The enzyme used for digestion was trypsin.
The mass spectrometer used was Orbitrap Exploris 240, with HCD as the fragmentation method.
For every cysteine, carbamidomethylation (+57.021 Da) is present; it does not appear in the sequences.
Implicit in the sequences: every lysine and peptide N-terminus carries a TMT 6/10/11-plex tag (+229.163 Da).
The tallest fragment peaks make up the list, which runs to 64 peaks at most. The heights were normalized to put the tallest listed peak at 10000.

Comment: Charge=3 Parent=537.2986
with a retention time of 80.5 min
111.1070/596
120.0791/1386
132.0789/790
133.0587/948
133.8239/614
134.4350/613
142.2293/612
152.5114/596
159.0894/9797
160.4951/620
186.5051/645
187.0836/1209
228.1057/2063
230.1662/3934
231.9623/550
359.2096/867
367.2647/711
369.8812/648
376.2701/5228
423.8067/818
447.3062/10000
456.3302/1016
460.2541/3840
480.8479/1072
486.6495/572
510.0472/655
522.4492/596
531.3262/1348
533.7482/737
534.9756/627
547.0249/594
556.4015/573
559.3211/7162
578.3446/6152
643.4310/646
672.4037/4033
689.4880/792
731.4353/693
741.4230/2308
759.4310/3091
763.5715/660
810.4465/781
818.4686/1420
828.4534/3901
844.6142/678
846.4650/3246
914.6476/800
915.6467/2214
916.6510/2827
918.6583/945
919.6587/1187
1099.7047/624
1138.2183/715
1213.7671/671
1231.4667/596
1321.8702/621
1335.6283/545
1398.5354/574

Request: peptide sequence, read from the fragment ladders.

The precursor appears at m/z 537.2986 with charge 3+; its neutral mass is 1608.874 Da.

The y-ion series, read from the C-terminus, with a start of 19.018 (water plus a proton):
y1 376.2701: +357.2523 = K(+229.16)
y2 447.3062: +71.0361 = A
y3 578.3446: +131.0384 = M
Delta (MH+ - last y): 1031.54 = a stretch of undetermined residues

b series (read from the N-terminus; start 1.007, a proton):
b1 359.2096: +358.2023 = E with the terminal +229.16
b2 460.2541: +101.0445 = T
b3 559.3211: +99.0670 = V
b4 672.4037: +113.0826 = L/I
b5 759.4310: +87.0273 = S
b6 846.4650: +87.0340 = S

Joining the ladders at b 846.4650 and y 578.3446: 186.08 = W

Result: ETVLSSWMAK, 1608.895 Da (calculated). Caveat: nothing in these steps tells L from I.

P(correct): 99%
Marked peaks:
- 159.0894: Imm-W
- 230.1662: whole tag
- 359.2096: b1
- 376.2701: y1
- 447.3062: y2
- 460.2541: b2
- 531.3262: a3
- 559.3211: b3
- 578.3446: y3
- 672.4037: b4
- 731.4353: a5
- 741.4230: b5-H2O
- 759.4310: b5
- 818.4686: a6
- 828.4534: b6-H2O
- 846.4650: b6